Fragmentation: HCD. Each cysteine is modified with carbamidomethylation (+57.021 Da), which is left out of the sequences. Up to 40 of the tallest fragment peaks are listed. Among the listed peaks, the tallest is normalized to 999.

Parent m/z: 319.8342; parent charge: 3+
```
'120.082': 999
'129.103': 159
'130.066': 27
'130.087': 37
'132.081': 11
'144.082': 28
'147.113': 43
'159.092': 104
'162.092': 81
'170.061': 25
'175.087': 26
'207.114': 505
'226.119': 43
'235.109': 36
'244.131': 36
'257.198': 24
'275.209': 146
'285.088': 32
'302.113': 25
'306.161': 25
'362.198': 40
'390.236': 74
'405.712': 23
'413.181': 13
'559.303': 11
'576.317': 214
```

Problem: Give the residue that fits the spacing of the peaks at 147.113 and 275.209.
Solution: Gap: 128.096 | Match: lysine (K) | Residue mass: 128.095

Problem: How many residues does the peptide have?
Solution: 7 residues long.

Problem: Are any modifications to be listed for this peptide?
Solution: Nope.

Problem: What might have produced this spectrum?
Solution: FSFWDKK
Reliability: near certain
Other candidates: none

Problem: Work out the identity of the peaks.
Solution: 120.08 F immonium | 207.11 a2 | 576.32 y4 | 129.10 y1-H2O | 275.21 y2 | 159.09 W immonium | 390.24 y3 | 147.11 y1 | 362.20 y5²⁺ | 130.09 y1-NH3 | 235.11 b2 | 244.13 DK internal | 302.11 WD internal | 257.20 y2-H2O | 405.71 y6²⁺

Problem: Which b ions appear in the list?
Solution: b2.